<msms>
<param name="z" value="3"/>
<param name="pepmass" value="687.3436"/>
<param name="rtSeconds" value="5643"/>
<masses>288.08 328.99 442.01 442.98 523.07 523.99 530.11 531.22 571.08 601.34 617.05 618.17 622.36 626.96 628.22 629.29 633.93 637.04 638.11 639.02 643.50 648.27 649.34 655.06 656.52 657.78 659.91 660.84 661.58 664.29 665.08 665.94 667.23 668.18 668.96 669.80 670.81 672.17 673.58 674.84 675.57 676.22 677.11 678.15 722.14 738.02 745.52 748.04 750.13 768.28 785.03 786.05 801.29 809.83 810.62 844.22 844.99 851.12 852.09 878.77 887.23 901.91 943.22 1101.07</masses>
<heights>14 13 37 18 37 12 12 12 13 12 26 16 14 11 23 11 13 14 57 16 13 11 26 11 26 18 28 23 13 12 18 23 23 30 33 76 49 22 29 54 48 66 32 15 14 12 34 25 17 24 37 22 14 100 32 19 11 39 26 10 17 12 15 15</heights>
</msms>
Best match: [Acetyl]-ATNLEDVPTTDLMSELLR
Reliability: highly likely, 90%
Chemical formula: C87H146N22O33S | Monoisotopic mass: 2059.0143 Da | Share of listed intensity explained: 29% | Backbone bonds with an ion: 9 of 17 | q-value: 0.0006 | Neutral mass: 2059.009 Da | Residues the ladder does not order: A1-N3, D6-V7, P8-L12, E15-L16
Peak identities: y2+ (288.08), b3+ (328.99), b4+ (442.01), y4+ (530.11), b5+ (571.08), y5+ (617.05), y11++ (638.11), b12++ (656.52), b13++ (722.14), y13++ (745.52), y6+ (748.04), b7+ (785.03), b7+ 13C (786.05), y14++ (809.83), y7-NH3+ (844.22), b17++ (943.22)

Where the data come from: Enzyme used for proteolysis: trypsin. Fragmentation by CID. Fragment masses are of low resolution, good to about 0.5 m/z.